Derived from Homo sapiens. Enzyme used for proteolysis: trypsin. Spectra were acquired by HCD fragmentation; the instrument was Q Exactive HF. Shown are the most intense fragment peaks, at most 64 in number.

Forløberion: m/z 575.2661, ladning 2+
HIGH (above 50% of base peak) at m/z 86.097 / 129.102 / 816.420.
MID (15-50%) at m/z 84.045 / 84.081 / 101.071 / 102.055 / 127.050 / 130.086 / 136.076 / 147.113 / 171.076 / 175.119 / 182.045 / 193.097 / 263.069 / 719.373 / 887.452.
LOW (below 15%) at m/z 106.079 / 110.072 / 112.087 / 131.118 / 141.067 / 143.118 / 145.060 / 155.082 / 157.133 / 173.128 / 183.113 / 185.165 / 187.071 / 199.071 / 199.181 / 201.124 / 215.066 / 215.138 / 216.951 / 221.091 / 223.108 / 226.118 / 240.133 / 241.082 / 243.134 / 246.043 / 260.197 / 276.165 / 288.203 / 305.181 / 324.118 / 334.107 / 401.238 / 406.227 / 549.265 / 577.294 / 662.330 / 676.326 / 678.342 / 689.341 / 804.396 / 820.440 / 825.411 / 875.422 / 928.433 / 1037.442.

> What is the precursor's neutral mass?
1148.518 Da, where the mass equals 2 times (m/z − 1.00728).

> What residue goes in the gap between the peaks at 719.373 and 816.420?
A residue mass of 97.053, that of proline (P), matches the observed gap of 97.047.

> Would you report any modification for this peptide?
Yes, the peptide has oxidation on M2.

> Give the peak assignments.
175.119 y1 +R; 276.165 y2 +T; 549.265 y5 +GSE; 719.373 y7 +GL; 816.420 y8 +P; 887.452 y9 +A; 263.069 b2 +DM[Oxidation]; 334.107 b3 +A; 199.071 b2-CH4SO; 226.118 internal-APG; 84.045 immonium E-H2O; 86.097 immonium L/I; 102.055 immonium E; 112.087 immonium R-NH3

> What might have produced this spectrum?
DM[Oxidation]APGLGSETR - 0.99

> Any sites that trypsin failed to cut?
None were missed.

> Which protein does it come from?
GATOR2 complex protein WDR24 (WDR24, Q96S15), residues 489 to 499.

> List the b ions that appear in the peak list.
b2 and b3.